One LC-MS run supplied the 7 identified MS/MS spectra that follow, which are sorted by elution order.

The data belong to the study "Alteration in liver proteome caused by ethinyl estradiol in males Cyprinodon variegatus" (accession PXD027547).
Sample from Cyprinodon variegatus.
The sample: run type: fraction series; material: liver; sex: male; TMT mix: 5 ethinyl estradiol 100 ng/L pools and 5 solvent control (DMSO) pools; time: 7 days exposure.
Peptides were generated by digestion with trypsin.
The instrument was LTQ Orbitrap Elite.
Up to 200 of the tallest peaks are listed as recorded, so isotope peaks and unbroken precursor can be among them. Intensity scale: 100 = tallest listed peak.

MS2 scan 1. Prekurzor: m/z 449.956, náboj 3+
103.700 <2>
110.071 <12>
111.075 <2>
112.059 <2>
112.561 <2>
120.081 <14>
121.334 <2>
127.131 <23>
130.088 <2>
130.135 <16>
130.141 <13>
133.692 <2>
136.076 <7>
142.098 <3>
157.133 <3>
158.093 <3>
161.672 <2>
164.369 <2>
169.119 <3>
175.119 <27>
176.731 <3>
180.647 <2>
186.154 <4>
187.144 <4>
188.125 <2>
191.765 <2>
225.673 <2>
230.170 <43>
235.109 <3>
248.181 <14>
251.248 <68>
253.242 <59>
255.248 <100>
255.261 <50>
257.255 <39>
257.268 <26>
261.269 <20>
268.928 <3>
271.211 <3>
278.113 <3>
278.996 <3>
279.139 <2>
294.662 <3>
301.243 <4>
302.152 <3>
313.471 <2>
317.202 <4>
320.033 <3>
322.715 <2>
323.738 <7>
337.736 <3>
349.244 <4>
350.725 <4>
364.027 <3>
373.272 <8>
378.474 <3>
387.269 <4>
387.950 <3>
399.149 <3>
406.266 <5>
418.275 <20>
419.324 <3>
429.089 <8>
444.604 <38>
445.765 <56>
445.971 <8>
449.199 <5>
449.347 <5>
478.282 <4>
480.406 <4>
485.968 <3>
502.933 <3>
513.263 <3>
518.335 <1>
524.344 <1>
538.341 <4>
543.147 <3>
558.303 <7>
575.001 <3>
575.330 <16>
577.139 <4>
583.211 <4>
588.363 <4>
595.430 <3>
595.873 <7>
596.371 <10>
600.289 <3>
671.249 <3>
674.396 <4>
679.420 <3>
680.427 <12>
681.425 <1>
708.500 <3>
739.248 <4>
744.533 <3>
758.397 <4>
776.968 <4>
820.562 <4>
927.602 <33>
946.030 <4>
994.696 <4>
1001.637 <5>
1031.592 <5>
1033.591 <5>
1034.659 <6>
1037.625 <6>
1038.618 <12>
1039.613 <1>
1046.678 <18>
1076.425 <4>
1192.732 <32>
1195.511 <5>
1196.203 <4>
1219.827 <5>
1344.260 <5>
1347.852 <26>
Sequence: [+229.1629]-SK[+229.1629]VPGFVR
Assignment confidence: high
Explained intensity: 22% | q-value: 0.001
Fragment assignments:
- immonium F, 120.081
- reporter ion, 127.131
- reporter ion, 130.135
- reporter ion, 130.141
- y1-NH3+, 158.093
- y1+, 175.119
- tag ion, 230.170
- b1+, 317.202
- b2++, 337.736
- b3++, 387.269
- y4+, 478.282
- y5-NH3+, 558.303
- y5+, 575.330
- y6+, 674.396
- b5+, 927.602
- precursor+, 1347.852

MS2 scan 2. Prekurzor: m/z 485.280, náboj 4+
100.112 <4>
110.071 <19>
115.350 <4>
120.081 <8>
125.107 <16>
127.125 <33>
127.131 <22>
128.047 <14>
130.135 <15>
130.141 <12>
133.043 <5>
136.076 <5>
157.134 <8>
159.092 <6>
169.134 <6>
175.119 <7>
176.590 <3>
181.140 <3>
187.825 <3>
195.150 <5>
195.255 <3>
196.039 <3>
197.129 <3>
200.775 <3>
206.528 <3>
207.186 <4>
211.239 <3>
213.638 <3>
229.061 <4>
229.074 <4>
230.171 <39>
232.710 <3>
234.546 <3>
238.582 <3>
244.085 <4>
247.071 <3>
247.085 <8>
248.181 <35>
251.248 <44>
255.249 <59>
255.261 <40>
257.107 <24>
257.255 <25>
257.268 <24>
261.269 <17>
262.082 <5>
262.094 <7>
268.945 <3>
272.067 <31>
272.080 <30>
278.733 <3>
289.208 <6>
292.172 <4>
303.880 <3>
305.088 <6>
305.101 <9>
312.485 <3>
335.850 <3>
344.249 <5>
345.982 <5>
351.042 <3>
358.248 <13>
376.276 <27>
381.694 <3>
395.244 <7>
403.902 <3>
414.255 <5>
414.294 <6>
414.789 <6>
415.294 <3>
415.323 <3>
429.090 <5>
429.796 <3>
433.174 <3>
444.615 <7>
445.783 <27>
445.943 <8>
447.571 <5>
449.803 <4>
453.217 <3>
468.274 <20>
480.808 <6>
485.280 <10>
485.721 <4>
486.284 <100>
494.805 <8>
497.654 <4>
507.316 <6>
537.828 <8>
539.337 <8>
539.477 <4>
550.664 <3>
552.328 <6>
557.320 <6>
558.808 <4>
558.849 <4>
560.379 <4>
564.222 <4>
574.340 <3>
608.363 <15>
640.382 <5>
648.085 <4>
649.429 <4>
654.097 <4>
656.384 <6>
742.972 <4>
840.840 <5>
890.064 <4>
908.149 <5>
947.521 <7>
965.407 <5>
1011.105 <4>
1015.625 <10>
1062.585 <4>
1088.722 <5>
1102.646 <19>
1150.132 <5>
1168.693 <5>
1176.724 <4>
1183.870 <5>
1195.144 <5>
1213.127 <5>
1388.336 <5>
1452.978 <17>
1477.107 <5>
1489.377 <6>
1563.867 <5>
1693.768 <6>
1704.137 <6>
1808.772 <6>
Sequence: [+229.1629]-K[+229.1629]QIC[+57.0215]NPMTMK[+229.1629]
Assignment confidence: high
Explained intensity: 19% | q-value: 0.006
Fragment assignments:
- reporter ion, 127.125
- reporter ion, 127.131
- reporter ion, 130.135
- reporter ion, 130.141
- immonium C(cam), 133.043
- tag ion, 230.171
- b2++, 358.248
- y1+, 376.276
- b3++, 414.789
- b3++ M+1, 415.294
- precursor++++, 485.280
- b4++, 494.805
- y2+, 507.316
- y3+, 608.363
- b5+, 1102.646

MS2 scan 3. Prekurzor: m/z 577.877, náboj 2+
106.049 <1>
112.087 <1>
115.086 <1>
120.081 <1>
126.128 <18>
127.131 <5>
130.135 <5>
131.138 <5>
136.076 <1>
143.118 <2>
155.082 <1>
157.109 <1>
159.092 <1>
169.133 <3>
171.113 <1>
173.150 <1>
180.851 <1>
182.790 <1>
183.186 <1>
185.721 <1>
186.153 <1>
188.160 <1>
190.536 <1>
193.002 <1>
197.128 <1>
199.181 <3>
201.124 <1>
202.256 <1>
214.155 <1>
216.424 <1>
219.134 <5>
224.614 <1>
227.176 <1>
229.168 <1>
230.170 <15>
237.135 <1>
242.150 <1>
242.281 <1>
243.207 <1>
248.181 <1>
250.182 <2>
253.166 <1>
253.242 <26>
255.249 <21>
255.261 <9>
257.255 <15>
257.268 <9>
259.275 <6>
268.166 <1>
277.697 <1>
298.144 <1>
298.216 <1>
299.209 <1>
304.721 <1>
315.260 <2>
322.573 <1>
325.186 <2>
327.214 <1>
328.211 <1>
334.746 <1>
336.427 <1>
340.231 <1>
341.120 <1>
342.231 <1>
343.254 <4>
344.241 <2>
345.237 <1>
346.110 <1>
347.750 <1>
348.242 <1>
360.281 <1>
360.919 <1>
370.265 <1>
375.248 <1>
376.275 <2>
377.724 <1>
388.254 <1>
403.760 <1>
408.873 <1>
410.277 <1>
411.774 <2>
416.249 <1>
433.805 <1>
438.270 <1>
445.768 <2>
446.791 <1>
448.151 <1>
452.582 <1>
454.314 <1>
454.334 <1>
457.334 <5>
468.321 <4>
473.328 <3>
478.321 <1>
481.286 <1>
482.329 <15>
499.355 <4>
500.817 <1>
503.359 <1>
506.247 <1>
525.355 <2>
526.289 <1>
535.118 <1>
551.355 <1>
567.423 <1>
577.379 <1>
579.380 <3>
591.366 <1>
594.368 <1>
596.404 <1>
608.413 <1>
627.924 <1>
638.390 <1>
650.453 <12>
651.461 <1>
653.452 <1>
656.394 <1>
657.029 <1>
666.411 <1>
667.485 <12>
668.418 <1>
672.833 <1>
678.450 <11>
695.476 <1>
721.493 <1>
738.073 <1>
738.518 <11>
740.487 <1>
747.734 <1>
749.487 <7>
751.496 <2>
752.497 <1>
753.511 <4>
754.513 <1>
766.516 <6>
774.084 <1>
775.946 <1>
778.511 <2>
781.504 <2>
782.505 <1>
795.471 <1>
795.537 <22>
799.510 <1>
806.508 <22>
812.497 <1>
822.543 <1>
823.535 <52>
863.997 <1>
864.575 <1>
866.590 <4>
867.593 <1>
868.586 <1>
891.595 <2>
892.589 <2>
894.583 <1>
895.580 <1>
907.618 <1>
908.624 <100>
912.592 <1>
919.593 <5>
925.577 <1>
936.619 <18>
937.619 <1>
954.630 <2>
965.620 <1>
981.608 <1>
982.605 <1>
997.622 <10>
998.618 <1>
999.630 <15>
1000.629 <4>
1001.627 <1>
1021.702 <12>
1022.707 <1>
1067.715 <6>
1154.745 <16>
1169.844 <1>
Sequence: [+229.1629]-IRPVQLSL
Assignment confidence: very high
Explained intensity: 55% | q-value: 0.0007
Fragment assignments:
- immonium R-NH3, 112.087
- reporter ion, 126.128
- reporter ion, 127.131
- reporter ion, 130.135
- reporter ion, 131.138
- y2-H2O+, 201.124
- y2+, 219.134
- tag ion, 230.170
- a1+, 315.260
- PVQ internal, 325.186
- b1+, 343.254
- b4++, 348.242
- b5-NH3++, 403.760
- PVQL internal, 438.270
- RPVQ internal, 481.286
- b2-NH3+, 482.329
- b2+, 499.355
- b3+, 596.404
- y6-H2O+, 638.390
- y6+, 656.394
- a4+, 667.485
- b4-NH3+, 678.450
- b4+, 695.476
- y7-NH3+, 795.471
- a5+, 795.537
- b5-NH3+, 806.508
- y7+, 812.497
- b5+, 823.535
- a6+, 908.624
- b6-NH3+, 919.593
- b6+, 936.619
- b6+ M+1, 937.619
- precursor+, 1154.745

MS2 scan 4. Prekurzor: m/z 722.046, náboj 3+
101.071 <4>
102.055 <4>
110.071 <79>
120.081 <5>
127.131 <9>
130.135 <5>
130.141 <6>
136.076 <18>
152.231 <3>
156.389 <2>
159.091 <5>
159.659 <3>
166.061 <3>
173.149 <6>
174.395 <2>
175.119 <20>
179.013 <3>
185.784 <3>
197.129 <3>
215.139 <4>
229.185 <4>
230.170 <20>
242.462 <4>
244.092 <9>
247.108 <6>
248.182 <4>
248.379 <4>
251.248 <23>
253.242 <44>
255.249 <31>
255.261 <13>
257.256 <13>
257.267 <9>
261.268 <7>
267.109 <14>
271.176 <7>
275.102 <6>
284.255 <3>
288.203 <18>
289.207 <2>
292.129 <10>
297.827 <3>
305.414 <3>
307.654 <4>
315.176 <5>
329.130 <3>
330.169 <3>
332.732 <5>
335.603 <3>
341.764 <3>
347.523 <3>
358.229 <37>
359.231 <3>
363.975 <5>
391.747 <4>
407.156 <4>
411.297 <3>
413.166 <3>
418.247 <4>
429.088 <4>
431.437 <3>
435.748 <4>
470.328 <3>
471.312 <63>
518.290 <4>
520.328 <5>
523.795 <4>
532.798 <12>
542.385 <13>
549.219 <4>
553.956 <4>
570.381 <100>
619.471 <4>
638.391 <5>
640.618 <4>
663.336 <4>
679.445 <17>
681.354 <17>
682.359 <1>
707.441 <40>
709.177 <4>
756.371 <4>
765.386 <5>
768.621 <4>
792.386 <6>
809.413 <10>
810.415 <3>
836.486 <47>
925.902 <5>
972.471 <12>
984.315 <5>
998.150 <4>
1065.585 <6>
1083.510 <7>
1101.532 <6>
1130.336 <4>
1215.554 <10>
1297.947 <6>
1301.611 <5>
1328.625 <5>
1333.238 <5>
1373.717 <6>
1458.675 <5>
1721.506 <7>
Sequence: [+229.1629]-QLVHELDQYQYTELR
Assignment confidence: very high
Explained intensity: 62% | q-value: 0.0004
Fragment assignments:
- immonium Q, 101.071
- immonium E, 102.055
- immonium H, 110.071
- reporter ion, 127.131
- reporter ion, 130.135
- reporter ion, 130.141
- immonium Y, 136.076
- y1+, 175.119
- tag ion, 230.170
- DQ internal, 244.092
- HE internal, 267.109
- y2-NH3+, 271.176
- y2+, 288.203
- y2+ M+1, 289.207
- QY internal, 292.129
- b1+, 358.229
- b1+ M+1, 359.231
- DQY internal, 407.156
- b2+, 471.312
- y4+, 518.290
- b7-H2O++, 523.795
- b7++, 532.798
- a3+, 542.385
- b3+, 570.381
- y5-H2O+, 663.336
- a4+, 679.445
- y5+, 681.354
- y5+ M+1, 682.359
- b4+, 707.441
- y6-NH3+, 792.386
- y6+, 809.413
- y6+ M+1, 810.415
- b5+, 836.486
- y7+, 972.471
- y8-NH3+, 1083.510
- y9+, 1215.554

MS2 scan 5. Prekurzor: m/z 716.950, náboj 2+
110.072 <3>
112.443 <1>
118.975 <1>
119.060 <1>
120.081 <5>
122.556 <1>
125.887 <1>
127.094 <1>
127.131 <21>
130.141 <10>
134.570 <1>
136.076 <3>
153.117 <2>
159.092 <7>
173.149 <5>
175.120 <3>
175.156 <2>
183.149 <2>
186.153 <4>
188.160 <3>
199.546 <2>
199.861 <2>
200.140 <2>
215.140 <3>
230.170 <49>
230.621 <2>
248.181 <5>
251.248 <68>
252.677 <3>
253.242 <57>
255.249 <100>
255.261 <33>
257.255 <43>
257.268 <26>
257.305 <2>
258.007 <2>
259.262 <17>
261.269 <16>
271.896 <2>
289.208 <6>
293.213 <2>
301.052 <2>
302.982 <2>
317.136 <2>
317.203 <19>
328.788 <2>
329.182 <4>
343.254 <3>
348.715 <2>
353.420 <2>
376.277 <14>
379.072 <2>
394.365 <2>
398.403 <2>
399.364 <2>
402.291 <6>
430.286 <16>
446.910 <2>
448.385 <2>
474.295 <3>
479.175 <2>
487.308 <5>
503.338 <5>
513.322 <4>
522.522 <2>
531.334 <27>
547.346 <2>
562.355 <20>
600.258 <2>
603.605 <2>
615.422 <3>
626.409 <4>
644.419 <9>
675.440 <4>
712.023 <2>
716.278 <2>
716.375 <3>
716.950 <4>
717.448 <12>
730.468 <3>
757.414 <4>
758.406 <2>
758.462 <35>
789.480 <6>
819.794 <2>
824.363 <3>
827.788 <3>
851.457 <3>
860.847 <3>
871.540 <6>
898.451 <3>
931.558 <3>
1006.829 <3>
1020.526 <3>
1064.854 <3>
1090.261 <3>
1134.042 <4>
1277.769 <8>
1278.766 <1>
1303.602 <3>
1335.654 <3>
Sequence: [+229.1629]-SLTINIWK[+229.1629]
Assignment confidence: very high
Explained intensity: 34% | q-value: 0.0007
Fragment assignments:
- reporter ion, 127.131
- reporter ion, 130.141
- immonium W, 159.092
- tag ion, 230.170
- a1+, 289.208
- b1+, 317.203
- TIN internal, 329.182
- y1+, 376.277
- a2+, 402.291
- b2+, 430.286
- a3+, 503.338
- b3-H2O+, 513.322
- b3+, 531.334
- y2+, 562.355
- b4-H2O+, 626.409
- b4+, 644.419
- y3+, 675.440
- precursor++, 716.950
- a5+, 730.468
- b5+, 758.462
- y4+, 789.480
- b6+, 871.540

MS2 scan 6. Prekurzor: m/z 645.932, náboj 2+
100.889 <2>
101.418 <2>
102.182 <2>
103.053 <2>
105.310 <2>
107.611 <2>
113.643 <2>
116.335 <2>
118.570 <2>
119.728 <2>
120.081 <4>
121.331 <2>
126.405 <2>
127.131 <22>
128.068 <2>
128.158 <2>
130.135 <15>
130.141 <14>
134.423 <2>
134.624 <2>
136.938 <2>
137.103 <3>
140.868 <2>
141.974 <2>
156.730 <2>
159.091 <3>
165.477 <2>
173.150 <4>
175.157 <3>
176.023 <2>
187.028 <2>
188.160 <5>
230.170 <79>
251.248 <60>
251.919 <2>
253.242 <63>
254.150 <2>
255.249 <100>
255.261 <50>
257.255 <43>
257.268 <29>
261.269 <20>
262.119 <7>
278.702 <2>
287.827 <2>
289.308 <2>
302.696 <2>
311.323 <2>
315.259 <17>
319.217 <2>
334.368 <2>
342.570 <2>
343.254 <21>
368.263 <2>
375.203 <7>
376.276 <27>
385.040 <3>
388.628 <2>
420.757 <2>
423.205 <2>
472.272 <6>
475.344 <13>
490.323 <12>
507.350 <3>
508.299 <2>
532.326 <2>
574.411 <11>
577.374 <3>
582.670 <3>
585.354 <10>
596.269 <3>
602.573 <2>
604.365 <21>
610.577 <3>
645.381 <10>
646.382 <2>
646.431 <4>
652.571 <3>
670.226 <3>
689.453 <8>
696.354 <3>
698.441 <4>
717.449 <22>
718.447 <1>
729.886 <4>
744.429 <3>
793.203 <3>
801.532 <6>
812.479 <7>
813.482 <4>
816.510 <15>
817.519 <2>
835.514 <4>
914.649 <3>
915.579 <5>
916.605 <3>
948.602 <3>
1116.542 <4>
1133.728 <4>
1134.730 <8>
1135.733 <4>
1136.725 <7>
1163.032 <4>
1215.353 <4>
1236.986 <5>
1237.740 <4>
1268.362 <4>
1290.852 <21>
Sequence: [+229.1629]-LFNLVVK[+229.1629]
Assignment confidence: very high
Explained intensity: 36% | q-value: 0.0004
Fragment assignments:
- immonium F, 120.081
- reporter ion, 127.131
- reporter ion, 130.135
- reporter ion, 130.141
- tag ion, 230.170
- a1+, 315.259
- b1+, 343.254
- FNL internal, 375.203
- y1+, 376.276
- y2+, 475.344
- b2+, 490.323
- y3+, 574.411
- b3+, 604.365
- a4+, 689.453
- b4+, 717.449
- b4+ M+1, 718.447
- y5+, 801.532
- b5+, 816.510
- b5+ M+1, 817.519
- b6+, 915.579
- y6+, 948.602
- precursor+, 1290.852
Probable co-eluting peptide: [+229.1629]-AGNIINMASVASSIK[+229.1629], charge 3, m/z 645.38; its peaks: b3+ 472.272, b4+ 585.354, b5+ 698.441, b6+ 812.479

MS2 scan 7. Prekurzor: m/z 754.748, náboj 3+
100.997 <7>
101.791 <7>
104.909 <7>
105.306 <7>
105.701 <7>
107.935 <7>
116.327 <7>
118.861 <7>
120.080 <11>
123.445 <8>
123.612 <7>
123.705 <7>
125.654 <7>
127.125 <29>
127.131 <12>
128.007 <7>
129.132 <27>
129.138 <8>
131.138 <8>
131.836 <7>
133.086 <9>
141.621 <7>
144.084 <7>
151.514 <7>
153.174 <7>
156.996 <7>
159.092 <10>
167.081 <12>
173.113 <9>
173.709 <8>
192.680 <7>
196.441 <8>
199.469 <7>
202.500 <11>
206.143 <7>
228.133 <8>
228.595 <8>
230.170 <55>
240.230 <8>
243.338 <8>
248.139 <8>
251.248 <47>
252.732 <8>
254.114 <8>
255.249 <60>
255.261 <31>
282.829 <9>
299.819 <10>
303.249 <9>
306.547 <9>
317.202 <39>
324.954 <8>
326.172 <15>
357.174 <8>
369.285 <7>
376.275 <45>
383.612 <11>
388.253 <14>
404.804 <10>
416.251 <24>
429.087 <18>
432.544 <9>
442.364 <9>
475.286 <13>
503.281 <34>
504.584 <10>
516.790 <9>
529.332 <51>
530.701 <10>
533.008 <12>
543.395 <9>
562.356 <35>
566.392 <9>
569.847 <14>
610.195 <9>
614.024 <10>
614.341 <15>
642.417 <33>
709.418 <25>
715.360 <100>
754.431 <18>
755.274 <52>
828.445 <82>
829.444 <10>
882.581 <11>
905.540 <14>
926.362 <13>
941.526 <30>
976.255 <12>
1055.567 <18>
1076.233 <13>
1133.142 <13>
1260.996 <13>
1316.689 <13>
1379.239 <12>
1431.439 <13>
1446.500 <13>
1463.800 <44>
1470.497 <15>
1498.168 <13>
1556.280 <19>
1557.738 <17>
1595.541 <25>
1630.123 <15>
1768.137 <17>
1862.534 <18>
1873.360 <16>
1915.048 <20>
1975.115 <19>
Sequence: [+229.1629]-SWPDLLNPSSVQFWK[+229.1629]
Assignment confidence: very high
Explained intensity: 34% | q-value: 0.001
Fragment assignments:
- immonium F, 120.080
- reporter ion, 127.125
- reporter ion, 127.131
- reporter ion, 129.132
- reporter ion, 129.138
- reporter ion, 131.138
- immonium W, 159.092
- tag ion, 230.170
- b1+, 317.202
- PDL internal, 326.172
- y1+, 376.275
- a2+, 475.286
- b2+, 503.281
- y2+, 562.356
- y3+, 709.418
- b4+, 715.360
- b5+, 828.445
- b5+ M+1, 829.444
- b6+, 941.526
- b7+, 1055.567